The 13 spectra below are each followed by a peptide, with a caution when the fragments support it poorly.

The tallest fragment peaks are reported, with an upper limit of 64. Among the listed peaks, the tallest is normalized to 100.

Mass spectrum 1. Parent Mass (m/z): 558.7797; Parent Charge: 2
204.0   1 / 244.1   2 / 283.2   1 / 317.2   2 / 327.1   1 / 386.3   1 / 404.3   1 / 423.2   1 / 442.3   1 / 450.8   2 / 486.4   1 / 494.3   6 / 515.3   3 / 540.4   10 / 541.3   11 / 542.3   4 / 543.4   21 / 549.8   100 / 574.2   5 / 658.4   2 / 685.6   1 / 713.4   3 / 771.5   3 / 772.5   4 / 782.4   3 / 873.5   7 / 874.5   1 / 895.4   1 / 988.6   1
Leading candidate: ESKNDPELGK, 0.99
Interpreted peaks: 450.8 = y8(2+), 494.3 = y9(2+), 543.4 = y5, 549.8 = precursor-18(2+), 574.2 = b5, 772.5 = y7, 782.4 = b7-18

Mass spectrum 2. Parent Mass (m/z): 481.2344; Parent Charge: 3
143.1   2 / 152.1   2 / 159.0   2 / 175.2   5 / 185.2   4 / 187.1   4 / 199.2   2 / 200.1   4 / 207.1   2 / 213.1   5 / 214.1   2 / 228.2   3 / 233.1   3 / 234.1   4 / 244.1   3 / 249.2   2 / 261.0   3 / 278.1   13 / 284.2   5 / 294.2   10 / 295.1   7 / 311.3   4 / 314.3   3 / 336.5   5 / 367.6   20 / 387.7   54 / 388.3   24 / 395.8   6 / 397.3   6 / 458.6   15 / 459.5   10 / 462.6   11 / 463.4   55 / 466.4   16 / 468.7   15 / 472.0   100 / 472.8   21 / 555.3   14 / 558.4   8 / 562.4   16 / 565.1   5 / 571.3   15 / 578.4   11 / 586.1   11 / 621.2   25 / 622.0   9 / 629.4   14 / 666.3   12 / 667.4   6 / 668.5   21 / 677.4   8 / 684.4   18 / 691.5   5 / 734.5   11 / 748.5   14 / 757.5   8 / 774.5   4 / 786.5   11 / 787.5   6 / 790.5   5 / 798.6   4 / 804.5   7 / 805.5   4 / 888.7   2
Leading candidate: no peptide assigned

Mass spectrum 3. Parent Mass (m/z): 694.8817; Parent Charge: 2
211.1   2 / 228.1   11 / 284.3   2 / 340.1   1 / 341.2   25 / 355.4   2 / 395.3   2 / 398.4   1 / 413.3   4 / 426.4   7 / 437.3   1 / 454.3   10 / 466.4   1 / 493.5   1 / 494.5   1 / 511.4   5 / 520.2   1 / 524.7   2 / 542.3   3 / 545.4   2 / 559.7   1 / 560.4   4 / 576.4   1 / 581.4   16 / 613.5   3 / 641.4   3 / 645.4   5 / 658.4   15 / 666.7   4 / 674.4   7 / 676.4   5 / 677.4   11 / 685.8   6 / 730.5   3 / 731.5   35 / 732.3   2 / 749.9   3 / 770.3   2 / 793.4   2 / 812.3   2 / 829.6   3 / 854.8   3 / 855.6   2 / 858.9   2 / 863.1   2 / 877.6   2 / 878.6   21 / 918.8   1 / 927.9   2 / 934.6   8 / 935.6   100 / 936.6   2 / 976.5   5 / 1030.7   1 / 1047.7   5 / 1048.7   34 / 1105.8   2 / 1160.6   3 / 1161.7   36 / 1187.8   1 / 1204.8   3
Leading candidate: unassigned

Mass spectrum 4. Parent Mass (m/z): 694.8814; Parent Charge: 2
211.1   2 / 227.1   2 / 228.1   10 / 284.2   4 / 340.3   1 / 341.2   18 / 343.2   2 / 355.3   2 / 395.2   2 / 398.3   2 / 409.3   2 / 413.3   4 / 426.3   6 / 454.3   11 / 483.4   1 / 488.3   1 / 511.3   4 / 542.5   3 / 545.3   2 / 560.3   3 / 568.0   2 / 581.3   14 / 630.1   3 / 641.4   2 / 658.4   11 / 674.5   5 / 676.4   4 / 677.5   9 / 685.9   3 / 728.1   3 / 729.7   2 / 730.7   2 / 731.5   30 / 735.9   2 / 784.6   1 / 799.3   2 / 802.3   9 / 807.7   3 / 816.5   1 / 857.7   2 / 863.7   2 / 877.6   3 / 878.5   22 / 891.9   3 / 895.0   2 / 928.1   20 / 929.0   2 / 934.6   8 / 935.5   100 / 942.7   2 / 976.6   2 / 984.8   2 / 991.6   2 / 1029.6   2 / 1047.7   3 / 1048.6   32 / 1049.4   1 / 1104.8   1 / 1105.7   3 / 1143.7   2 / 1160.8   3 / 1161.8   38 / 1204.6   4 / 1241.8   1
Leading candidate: unknown

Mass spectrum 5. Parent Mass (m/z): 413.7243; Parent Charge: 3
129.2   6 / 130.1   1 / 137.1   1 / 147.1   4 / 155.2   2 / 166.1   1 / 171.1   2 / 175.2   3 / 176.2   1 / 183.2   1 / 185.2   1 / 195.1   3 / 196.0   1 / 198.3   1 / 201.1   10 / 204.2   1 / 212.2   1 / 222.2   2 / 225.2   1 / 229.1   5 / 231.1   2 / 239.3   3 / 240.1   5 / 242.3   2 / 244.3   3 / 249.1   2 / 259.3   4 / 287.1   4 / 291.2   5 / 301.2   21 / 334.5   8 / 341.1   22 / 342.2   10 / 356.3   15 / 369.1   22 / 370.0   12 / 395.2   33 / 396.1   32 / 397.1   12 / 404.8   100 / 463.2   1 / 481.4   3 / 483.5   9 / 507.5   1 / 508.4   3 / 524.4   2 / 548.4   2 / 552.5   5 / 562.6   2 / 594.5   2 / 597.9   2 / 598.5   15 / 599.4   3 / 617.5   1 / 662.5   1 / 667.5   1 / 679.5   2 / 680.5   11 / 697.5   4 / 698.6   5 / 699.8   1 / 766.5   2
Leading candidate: not identified

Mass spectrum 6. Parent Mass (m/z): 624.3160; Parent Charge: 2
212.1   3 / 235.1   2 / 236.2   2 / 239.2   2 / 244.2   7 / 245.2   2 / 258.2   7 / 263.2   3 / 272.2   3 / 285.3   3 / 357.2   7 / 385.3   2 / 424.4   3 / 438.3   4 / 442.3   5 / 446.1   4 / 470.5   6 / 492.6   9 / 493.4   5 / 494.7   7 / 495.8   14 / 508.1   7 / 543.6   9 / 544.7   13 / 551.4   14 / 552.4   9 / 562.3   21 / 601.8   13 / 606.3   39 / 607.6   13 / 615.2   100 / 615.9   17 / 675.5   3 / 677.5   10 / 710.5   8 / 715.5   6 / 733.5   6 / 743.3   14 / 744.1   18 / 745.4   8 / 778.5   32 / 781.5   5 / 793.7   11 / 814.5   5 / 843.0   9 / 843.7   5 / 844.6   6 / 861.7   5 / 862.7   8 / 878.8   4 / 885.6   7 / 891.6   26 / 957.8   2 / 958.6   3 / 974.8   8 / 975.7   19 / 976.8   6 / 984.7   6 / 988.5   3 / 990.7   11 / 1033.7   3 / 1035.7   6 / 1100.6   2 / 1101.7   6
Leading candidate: not identified

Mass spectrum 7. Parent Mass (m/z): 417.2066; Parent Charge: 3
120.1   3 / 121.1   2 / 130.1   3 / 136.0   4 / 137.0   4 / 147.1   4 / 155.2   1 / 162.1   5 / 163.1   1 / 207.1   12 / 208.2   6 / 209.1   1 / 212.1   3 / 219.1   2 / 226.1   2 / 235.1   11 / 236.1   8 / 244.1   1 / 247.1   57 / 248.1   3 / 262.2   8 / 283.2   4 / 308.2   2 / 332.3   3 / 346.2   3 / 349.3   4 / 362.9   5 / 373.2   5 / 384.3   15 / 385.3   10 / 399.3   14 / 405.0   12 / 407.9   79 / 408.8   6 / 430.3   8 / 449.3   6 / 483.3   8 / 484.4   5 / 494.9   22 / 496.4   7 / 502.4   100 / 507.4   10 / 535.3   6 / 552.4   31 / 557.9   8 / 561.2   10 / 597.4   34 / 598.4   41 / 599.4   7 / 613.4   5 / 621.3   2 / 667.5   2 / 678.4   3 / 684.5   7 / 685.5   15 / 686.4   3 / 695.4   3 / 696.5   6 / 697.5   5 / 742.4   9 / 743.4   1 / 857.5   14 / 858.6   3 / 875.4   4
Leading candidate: no confident match

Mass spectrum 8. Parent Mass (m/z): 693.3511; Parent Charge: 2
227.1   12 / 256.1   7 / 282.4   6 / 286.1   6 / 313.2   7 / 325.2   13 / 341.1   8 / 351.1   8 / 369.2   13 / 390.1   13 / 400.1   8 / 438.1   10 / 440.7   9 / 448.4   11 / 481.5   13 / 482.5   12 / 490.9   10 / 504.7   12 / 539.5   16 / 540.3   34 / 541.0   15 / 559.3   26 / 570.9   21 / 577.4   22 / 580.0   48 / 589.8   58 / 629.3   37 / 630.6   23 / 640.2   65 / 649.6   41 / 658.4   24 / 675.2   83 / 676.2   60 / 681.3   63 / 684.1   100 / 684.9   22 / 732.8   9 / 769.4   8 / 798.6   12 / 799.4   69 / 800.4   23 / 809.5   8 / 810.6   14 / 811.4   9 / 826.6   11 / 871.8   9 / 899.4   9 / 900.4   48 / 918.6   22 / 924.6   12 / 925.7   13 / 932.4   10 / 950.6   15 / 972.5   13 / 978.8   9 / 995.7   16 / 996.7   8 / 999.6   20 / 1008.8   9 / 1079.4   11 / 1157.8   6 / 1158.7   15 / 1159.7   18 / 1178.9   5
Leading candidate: no peptide assigned

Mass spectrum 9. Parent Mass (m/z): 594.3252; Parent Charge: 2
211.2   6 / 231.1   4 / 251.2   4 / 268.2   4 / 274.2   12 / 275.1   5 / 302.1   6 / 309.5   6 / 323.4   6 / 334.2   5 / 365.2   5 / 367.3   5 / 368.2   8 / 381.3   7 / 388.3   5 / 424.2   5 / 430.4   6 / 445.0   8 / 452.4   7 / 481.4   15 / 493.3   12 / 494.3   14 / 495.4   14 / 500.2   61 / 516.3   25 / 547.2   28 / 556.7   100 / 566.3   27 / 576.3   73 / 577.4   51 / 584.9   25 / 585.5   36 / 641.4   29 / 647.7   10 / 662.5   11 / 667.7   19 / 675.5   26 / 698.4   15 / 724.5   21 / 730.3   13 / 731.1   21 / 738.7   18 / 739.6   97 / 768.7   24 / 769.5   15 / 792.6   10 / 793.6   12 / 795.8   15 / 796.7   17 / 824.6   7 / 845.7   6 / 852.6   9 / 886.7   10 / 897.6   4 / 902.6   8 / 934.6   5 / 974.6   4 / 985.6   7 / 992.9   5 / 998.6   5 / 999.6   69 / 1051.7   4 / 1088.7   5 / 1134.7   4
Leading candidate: not identified

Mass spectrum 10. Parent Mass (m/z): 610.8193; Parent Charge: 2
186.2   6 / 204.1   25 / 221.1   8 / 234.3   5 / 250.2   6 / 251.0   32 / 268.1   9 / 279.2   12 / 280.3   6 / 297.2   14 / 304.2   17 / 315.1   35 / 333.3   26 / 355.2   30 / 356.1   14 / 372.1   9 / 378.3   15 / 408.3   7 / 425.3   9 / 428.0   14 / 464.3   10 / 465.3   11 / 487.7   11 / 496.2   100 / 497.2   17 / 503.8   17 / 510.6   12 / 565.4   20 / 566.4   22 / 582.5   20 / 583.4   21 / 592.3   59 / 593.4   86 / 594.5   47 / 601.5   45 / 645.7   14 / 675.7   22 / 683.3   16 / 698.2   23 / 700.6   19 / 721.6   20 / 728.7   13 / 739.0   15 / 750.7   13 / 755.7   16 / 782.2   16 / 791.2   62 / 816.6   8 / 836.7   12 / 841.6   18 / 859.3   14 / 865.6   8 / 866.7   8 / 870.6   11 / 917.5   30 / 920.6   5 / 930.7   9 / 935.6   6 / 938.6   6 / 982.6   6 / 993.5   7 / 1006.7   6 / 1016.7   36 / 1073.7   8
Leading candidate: no reliable match

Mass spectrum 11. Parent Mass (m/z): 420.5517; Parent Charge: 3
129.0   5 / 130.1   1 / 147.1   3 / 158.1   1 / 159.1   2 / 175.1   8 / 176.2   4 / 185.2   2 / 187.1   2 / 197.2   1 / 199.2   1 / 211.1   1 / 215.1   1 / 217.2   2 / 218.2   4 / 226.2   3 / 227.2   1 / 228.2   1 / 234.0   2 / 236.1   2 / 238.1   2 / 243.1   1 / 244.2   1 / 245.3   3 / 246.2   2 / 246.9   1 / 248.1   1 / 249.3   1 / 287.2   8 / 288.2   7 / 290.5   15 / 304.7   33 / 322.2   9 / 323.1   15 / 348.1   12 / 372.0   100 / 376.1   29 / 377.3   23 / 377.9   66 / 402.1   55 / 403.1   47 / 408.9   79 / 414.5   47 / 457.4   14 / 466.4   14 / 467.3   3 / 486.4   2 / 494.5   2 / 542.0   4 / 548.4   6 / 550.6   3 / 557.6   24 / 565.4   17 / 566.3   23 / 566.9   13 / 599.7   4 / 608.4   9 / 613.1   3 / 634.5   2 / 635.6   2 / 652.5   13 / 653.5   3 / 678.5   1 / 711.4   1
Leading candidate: C[Carbamidomethyl]GRPHSVYRK, 0.85
Interpreted peaks: 147.1 = y1, 218.2 = b2, 304.7 = b5(2+), 348.1 = b6(2+), 372.0 = b9(3+), 414.5 = precursor-18(3+), 466.4 = y3, 467.3 = y3 iso1, 550.6 = y9(2+), 557.6 = b9(2+), 565.4 = y4, 608.4 = b5, 634.5 = y5-18, 652.5 = y5, 653.5 = y5 iso1

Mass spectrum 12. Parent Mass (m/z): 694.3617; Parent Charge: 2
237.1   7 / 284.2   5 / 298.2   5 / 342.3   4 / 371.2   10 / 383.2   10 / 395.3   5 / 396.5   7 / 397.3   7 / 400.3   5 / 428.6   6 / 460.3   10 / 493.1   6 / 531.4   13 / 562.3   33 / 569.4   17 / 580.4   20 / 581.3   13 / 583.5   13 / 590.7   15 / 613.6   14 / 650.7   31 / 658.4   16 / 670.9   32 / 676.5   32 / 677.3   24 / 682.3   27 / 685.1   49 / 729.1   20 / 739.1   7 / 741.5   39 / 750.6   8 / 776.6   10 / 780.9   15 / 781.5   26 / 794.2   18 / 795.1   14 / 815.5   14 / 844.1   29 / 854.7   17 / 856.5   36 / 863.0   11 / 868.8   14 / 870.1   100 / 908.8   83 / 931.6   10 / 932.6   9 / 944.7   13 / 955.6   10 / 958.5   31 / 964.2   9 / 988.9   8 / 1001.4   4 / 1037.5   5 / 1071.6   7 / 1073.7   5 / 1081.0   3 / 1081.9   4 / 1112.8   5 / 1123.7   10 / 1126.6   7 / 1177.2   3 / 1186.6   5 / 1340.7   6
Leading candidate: no reliable match

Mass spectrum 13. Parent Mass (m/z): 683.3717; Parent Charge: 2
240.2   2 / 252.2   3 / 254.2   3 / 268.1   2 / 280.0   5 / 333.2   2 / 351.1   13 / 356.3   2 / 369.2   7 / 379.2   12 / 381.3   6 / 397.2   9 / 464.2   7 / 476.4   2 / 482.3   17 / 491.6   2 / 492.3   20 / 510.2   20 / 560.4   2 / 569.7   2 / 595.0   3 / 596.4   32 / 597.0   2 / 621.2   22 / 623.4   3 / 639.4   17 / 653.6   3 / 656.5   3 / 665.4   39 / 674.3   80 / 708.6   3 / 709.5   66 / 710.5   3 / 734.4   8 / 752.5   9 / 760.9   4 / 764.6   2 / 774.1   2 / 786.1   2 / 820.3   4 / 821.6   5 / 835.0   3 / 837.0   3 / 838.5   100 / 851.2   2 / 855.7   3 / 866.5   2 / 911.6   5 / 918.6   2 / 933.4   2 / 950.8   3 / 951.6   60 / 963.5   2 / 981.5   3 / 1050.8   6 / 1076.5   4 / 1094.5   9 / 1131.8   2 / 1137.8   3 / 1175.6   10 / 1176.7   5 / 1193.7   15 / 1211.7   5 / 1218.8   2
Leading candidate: no peptide assigned

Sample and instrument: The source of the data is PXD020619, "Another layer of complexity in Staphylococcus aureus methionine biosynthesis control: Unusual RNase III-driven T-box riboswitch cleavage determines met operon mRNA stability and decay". Source organism: Staphylococcus aureus subsp. aureus str. Newman. The digestion used trypsin. MS2 resolution: low (0.5 m/z tolerance).